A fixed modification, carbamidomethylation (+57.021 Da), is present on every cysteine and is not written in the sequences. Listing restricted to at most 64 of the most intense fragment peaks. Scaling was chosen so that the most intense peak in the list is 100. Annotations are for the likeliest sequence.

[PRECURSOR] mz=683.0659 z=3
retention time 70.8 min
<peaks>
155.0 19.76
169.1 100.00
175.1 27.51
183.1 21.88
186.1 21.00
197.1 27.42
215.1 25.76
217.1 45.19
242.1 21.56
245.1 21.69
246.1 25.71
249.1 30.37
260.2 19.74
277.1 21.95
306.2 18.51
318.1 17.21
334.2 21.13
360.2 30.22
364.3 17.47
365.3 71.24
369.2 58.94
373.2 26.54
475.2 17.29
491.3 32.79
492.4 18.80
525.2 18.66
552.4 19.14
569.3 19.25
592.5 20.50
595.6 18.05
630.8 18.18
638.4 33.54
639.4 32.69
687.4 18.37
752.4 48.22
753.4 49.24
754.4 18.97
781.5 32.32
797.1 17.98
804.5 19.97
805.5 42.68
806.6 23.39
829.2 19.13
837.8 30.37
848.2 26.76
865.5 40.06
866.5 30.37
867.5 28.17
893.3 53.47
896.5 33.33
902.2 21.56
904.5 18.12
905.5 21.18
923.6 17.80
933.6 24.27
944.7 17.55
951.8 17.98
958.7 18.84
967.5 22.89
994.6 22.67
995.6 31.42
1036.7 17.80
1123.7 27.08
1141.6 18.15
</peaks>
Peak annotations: 365.3 -> y3; 217.1 -> a2; 781.5 -> y14 2+; 837.8 -> y15 2+; 1123.7 -> y10; 373.2 -> b3; 967.5 -> y17 2+; 245.1 -> b2; 902.2 -> y16 2+; 905.5 -> y8-H2O; 155.0 -> y1; 569.3 -> b5-H2O; 829.2 -> y15-H2O 2+; 687.4 -> y12 2+; 630.8 -> y11 2+; 923.6 -> y8; 1036.7 -> y9
Match: LMQITSLHSLNAFLLPIK[+8.0142]
How sure: secure
Mods: a heavy SILAC label on K18; Elemental formula: C89[13C]6H159N21[15N]2O24S; Bond coverage: 11 of 17; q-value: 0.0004; From protein: GMP synthase [glutamine-hydrolyzing] (GMPS, P49915); Location: 498-515; Protein's organism: Homo sapiens; Observed mass: 2046.176 Da; Order taken from the database: T5-S6, N11-L15, P16-I17

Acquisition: This sample is of Homo sapiens origin. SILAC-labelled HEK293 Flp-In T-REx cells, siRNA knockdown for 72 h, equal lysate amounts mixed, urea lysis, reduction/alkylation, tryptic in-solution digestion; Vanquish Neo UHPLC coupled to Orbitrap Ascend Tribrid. Experimental condition: strain: HEK293 Flp-In T-REx; material: whole cell lysate; medium: SILAC DMEM high glucose with 10% dialyzed FBS; time: 72 h after siRNA transfection; silac mix: TRABD siRNA versus non-targeting siRNA. Digestion was done with trypsin. Instrument used: Orbitrap Ascend. Fragmentation used: HCD. MS2 resolution: low (0.5 m/z tolerance).